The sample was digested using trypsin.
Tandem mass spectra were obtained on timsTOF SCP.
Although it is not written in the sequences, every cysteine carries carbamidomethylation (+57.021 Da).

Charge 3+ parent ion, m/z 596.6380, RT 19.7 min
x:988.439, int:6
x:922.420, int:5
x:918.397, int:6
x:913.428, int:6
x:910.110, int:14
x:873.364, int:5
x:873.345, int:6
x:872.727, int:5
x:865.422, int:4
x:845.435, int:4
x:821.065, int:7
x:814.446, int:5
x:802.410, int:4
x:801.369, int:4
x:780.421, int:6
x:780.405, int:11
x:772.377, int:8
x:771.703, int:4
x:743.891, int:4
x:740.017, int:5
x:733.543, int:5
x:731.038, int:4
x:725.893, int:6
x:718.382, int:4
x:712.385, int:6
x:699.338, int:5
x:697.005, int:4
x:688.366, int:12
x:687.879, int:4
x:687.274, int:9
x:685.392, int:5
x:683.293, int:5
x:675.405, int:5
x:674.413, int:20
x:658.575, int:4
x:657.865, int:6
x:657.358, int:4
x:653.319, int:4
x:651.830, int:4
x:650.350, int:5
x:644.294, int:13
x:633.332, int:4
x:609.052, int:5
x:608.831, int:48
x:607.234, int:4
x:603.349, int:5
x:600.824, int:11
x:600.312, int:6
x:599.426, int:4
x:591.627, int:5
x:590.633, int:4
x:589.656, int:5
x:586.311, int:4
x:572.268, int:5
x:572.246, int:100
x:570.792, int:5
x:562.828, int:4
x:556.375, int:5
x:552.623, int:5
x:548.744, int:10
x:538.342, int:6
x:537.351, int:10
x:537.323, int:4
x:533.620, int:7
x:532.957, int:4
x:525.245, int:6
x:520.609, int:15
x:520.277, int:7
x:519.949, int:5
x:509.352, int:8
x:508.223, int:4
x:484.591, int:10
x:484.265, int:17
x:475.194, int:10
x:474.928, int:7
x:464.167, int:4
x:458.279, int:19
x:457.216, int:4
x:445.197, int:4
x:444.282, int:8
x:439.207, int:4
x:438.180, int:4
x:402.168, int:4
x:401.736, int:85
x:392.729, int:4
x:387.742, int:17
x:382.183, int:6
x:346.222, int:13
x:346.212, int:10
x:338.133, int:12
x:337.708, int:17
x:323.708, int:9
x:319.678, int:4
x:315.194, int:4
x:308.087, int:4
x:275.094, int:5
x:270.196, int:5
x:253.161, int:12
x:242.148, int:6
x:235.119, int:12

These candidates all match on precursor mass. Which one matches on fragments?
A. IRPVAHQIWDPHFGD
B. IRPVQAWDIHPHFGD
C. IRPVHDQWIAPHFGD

Answer: A
Tally of matched b and y ions: 14 for A, 7 for B and 7 for C.

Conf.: near certain, 99%
Explained peaks:
mz,ion
235.12,internal-PH
242.15,internal-QI
253.16,b2-NH3
270.20,b2
337.71,b6++
338.13,y3
392.73,b7-H2O++
401.74,b7++
439.21,internal-PHFG
458.28,b8++
475.19,y4
509.35,a5
537.35,b5
548.74,y9-H2O++
572.25,y5
590.63,p-H2O+++
600.31,b10-NH3++
608.83,b10++
657.36,b11++
657.87,b11++ isotope
674.41,b6
687.27,y6
725.89,b12++
873.35,y7